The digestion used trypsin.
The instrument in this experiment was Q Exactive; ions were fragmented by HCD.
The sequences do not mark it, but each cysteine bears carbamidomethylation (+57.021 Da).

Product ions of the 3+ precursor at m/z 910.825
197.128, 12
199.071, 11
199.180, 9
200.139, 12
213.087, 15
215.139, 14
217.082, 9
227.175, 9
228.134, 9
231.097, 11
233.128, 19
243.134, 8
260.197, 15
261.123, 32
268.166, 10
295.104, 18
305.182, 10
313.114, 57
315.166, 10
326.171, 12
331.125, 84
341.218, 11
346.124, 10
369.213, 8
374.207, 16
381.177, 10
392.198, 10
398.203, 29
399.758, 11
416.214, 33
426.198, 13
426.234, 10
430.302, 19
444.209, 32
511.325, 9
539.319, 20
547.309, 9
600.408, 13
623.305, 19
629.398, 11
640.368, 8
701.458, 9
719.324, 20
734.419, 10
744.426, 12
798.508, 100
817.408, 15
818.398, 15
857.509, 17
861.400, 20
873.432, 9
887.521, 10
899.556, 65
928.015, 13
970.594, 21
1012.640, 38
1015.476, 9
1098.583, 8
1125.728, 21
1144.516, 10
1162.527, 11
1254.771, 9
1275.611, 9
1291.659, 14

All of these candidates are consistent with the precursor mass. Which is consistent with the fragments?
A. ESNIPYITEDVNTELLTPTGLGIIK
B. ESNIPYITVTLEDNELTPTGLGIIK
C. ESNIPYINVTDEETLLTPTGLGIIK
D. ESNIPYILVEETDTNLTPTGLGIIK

A, which is ESNIPYITEDVNTELLTPTGLGIIK. Matched b and y ions stand at 15 for A, 12 for B, 13 for C and 12 for D.

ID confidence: almost certain
What each peak is:
m/z 798.508: y8
m/z 331.125: b3
m/z 899.556: y9
m/z 313.114: b3-H2O
m/z 1012.640: y10
m/z 416.214: a4
m/z 261.123: int PY
m/z 444.209: b4
m/z 1125.728: y11
m/z 539.319: int PTGLGI
m/z 719.324: int PYITED
m/z 430.302: y4
m/z 233.128: int PY-CO
m/z 374.207: int IPY
m/z 817.408: b7
m/z 260.197: y2
m/z 213.087: int TE-H2O
m/z 215.139: int IT
m/z 600.408: y6
m/z 426.198: b4-H2O
m/z 197.128: int IT-H2O
m/z 200.139: int NI-CO
m/z 199.071: b2-H2O
m/z 231.097: int TE
m/z 1162.527: b10
m/z 399.758: y8(2+)
m/z 341.218: int GLGI
m/z 1144.516: b10-H2O
m/z 426.234: int PTGLG
m/z 346.124: int TED
m/z 315.166: int SNI
m/z 217.082: b2
m/z 701.458: y7
m/z 228.134: int NI
m/z 199.180: int LL-CO
m/z 227.175: int LL
m/z 1254.771: y12
m/z 369.213: int PTGL
m/z 243.134: int EL